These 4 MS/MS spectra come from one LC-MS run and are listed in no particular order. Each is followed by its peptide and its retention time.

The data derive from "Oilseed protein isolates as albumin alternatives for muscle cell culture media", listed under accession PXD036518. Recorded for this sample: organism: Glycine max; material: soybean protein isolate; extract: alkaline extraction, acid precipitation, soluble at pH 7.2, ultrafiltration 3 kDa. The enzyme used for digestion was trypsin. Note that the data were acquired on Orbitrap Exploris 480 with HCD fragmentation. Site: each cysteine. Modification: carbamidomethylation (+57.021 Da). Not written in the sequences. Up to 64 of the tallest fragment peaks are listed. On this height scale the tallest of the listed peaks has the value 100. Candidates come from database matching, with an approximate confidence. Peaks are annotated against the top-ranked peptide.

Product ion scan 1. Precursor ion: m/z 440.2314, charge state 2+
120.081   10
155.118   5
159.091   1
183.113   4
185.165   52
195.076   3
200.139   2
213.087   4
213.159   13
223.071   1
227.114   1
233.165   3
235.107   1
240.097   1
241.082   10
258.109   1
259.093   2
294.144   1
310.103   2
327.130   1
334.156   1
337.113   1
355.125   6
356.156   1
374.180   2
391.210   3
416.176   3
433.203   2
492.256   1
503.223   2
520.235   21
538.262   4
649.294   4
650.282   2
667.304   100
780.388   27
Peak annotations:
| m/z | ion |
|---|---|
| 433.203 | y3 |
| 520.235 | y4 |
| 667.304 | y5 |
| 334.156 | y5^2 |
| 780.388 | y6 |
| 213.159 | b2 |
| 259.093 | y2-18 |
| 416.176 | y3-17 |
| 649.294 | y5-18 |
| 650.282 | y5-17 |
| 185.165 | a2 |
| 235.107 | int FS |
| 391.210 | int FSR |
| 120.081 | F immonium |
Rank 1: VLFSREE
ID confidence: confident
RT: 37.1 min

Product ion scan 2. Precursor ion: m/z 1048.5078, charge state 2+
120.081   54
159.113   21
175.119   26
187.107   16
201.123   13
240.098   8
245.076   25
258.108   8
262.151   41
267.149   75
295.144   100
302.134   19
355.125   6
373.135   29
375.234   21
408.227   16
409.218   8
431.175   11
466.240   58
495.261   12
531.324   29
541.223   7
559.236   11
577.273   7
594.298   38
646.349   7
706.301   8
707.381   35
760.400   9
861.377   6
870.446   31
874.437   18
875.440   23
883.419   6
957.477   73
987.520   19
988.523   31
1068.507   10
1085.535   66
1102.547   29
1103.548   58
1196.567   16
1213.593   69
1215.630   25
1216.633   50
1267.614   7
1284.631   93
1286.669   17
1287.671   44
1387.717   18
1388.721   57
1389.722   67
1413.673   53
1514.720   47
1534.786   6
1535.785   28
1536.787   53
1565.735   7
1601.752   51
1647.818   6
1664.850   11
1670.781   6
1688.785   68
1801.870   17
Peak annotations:
| m/z | ion |
|---|---|
| 175.119 | y1 |
| 262.151 | y2 |
| 409.218 | y3 |
| 466.240 | y4 |
| 594.298 | y5 |
| 707.381 | y6 |
| 870.446 | y7 |
| 957.477 | y8 |
| 1085.535 | y9 |
| 1213.593 | y10 |
| 1284.631 | y11 |
| 1413.673 | y12 |
| 1514.720 | y13 |
| 1601.752 | y14 |
| 1688.785 | y15 |
| 1801.870 | y16 |
| 295.144 | b2 |
| 408.227 | b3 |
| 495.261 | b4 |
| 883.419 | b8 |
| 577.273 | y5-17 |
| 1068.507 | y9-17 |
| 1196.567 | y10-17 |
| 1267.614 | y11-17 |
| 1670.781 | b15-17 |
| 267.149 | a2 |
| 201.123 | int LS |
| 302.134 | int TEA |
| 120.081 | F immonium |
Rank 1: FFLSSTEAQQSYLQGFSR
ID confidence: confident
RT: 57.5 min

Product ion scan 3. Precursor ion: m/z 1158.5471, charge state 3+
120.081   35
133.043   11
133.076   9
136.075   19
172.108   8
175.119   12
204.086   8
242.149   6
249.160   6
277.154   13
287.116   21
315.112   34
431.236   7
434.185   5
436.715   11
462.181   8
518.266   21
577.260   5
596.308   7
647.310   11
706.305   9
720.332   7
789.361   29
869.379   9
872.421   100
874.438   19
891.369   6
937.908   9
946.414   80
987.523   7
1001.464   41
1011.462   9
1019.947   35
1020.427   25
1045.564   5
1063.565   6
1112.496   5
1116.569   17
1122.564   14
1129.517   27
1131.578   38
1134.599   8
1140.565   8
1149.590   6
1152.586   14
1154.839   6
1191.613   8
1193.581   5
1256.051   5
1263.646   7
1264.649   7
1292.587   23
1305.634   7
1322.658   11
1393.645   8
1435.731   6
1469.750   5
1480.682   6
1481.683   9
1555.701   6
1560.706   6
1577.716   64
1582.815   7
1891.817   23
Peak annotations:
| m/z | ion |
|---|---|
| 175.119 | y1 |
| 431.236 | y3 |
| 518.266 | y4 |
| 647.310 | y5 |
| 872.421 | y7 |
| 436.715 | y7^2 |
| 1001.464 | y8 |
| 1129.517 | y9 |
| 1292.587 | y10 |
| 1393.645 | y11 |
| 1480.682 | y12 |
| 1577.716 | y13 |
| 789.361 | y13^2 |
| 869.379 | y14^2 |
| 1891.817 | y16 |
| 946.414 | y16^2 |
| 1019.947 | y17^2 |
| 277.154 | b2 |
| 874.438 | b8 |
| 987.523 | b9 |
| 1134.599 | b10 |
| 1191.613 | b11 |
| 1322.658 | b12 |
| 1435.731 | b13 |
| 1582.815 | b14 |
| 1112.496 | y9-17 |
| 1560.706 | y13-17 |
| 937.908 | y16-17^2 |
| 1116.569 | b10-18 |
| 1305.634 | b12-17 |
| 249.160 | a2 |
| 242.149 | int IQ |
| 315.112 | int PGC |
| 462.181 | int FPGC |
| 577.260 | int PSTYQ |
| 706.305 | int PSTYQE |
| 120.081 | F immonium |
| 133.043 | C(cam) immonium |
| 136.075 | Y immonium |
| 1481.683 | y12 M+1 |
Rank 1: IYIQQGNGIFGMIFPGCPSTYQEPQESQQR
ID confidence: confident
RT: 65.8 min

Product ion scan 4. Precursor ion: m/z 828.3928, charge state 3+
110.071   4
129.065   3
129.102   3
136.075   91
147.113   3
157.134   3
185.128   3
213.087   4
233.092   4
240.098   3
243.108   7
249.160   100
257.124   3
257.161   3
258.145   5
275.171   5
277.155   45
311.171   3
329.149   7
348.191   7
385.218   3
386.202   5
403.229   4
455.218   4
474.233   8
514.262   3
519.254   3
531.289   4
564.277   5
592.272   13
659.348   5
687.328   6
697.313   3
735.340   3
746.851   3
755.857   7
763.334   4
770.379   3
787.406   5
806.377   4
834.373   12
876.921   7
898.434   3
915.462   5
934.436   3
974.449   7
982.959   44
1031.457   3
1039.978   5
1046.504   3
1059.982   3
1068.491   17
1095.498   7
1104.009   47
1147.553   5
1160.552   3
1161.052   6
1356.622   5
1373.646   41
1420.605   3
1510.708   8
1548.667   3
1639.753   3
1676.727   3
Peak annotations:
| m/z | ion |
|---|---|
| 147.113 | y1 |
| 275.171 | y2 |
| 403.229 | y3 |
| 531.289 | y4 |
| 659.348 | y5 |
| 787.406 | y6 |
| 915.462 | y7 |
| 1046.504 | y8 |
| 1147.553 | y9 |
| 1373.646 | y11 |
| 687.328 | y11^2 |
| 1510.708 | y12 |
| 755.857 | y12^2 |
| 1639.753 | y13 |
| 876.921 | y14^2 |
| 934.436 | y15^2 |
| 982.959 | y16^2 |
| 1039.978 | y17^2 |
| 1068.491 | y18^2 |
| 1104.009 | y19^2 |
| 1160.552 | y20^2 |
| 277.155 | b2 |
| 348.191 | b3 |
| 519.254 | b5 |
| 129.102 | y1-18 |
| 257.161 | y2-18 |
| 258.145 | y2-17 |
| 385.218 | y3-18 |
| 386.202 | y3-17 |
| 514.262 | y4-17 |
| 770.379 | y6-17 |
| 898.434 | y7-17 |
| 1356.622 | y11-17 |
| 746.851 | y12-18^2 |
| 974.449 | y16-17^2 |
| 1059.982 | y18-17^2 |
| 1095.498 | y19-17^2 |
| 249.160 | a2 |
| 129.065 | int AG |
| 157.134 | int LA-28 |
| 185.128 | int LA |
| 213.087 | int PD |
| 243.108 | int AGN |
| 257.124 | int QQ |
| 592.272 | int PDIEH |
| 110.071 | H immonium |
| 136.075 | Y immonium |
| 1161.052 | y20^2 M+1 |
Rank 1: YLAGNPDIEHPETMQQQQQQK
ID confidence: confident
RT: 38.5 min